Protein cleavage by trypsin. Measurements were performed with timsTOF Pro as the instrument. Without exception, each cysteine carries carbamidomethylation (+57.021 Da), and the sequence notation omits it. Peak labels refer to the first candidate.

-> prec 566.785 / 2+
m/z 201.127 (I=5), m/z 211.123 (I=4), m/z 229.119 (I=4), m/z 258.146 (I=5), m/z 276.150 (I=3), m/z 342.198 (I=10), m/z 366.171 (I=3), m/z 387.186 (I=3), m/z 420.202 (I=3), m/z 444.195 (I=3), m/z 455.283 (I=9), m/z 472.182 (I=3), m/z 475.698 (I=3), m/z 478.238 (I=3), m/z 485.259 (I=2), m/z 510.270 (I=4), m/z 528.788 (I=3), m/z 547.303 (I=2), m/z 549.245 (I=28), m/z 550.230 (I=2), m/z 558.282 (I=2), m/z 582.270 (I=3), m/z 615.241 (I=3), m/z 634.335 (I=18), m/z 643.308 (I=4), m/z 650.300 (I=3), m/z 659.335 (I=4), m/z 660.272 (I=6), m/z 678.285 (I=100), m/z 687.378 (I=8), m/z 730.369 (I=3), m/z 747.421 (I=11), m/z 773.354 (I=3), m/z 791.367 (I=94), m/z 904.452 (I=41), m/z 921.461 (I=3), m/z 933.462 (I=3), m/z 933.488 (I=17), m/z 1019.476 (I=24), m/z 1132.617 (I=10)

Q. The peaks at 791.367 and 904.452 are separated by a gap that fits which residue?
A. Taking the difference yields 113.085, in agreement with leucine or isoleucine (L/I), residue mass 113.084.

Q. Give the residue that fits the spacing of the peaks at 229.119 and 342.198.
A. They sit 113.079 apart, and that matches leucine or isoleucine (L/I) (residue mass 113.084).

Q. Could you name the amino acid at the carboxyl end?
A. Arginine, symbol R.

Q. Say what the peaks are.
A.
* 420.202 = y3 +NMR
* 549.245 = y4 +E
* 678.285 = y5 +E
* 791.367 = y6 +L
* 904.452 = y7 +I
* 1019.476 = y8 +D
* 229.119 = b2 +LD
* 342.198 = b3 +I
* 455.283 = b4 +L
* 660.272 = y5-18
* 773.354 = y6-18
* 387.186 = y6-18^2
* 201.127 = a2
* 558.282 = p-17^2
* 485.259 = internal-ILEE

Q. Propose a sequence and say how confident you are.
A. LDILEENMR
Certainty: secure, 99%

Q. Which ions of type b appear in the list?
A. b2, b3 and b4.

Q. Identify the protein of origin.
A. Asparagine--tRNA ligase (asnS, B2UPZ1), residues 390 to 398.

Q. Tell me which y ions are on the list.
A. y3, y4, y5, y6, y7 and y8.